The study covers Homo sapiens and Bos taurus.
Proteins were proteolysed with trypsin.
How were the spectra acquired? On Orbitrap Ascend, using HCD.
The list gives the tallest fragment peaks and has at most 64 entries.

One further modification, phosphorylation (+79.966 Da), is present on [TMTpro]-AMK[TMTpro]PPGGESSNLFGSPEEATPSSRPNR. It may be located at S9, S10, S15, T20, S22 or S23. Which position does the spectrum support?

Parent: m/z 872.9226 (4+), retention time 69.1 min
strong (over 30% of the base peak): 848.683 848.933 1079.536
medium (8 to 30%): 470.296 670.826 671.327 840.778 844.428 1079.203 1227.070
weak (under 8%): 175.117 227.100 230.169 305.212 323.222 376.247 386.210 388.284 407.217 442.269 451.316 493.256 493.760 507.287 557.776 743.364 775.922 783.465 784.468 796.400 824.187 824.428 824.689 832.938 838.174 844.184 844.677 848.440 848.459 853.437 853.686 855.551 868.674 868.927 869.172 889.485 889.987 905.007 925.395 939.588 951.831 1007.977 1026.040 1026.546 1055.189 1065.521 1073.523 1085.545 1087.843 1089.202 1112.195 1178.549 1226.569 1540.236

The evidence from b10++ at 775.922, b11++ at 832.938 and b12++ at 889.485 fits S15 and not S10. It is S15, and not T20, that fits y9++ at 493.256, y10++ at 557.776 and y12++ at 670.826. Localization to S15 is in line with b10++ at 775.922, b11++ at 832.938 and b12++ at 889.485; localization to S9 is not. Site: S15. Peptide: [TMTpro]-AMK[TMTpro]PPGGESSNLFGS[Phospho]PEEATPSSRPNR.

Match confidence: very strong, 98%
Explained peaks: y1+ +R at 175.117; y3+ +PN at 386.210; y7++ at 407.217; y9++ +AT at 493.256; y10++ +E at 557.776; y12++ +PE at 670.826; b1+ +[TMTpro]-A at 376.247; b2+ +M at 507.287; b3+ +K[TMTpro] at 939.588; b3++ at 470.296; b10++ at 775.922; b11++ +N at 832.938; b12++ +L at 889.485; y7-NH3+ at 796.400; y11-NH3+ at 1226.569; y19-H3PO4++ at 1007.977; b11-NH3++ at 824.428; b15-H3PO4++ at 1026.040; prec-H3PO4++++ at 848.440; prec-NH3++++ at 868.674; whole tag at 305.212; y9++ isotope at 493.760; y12++ isotope at 671.327; prec-NH3++++ isotope at 868.927; prec-NH3++++ 2nd isotope at 869.172; b12++ isotope at 889.987; b15-H3PO4++ isotope at 1026.546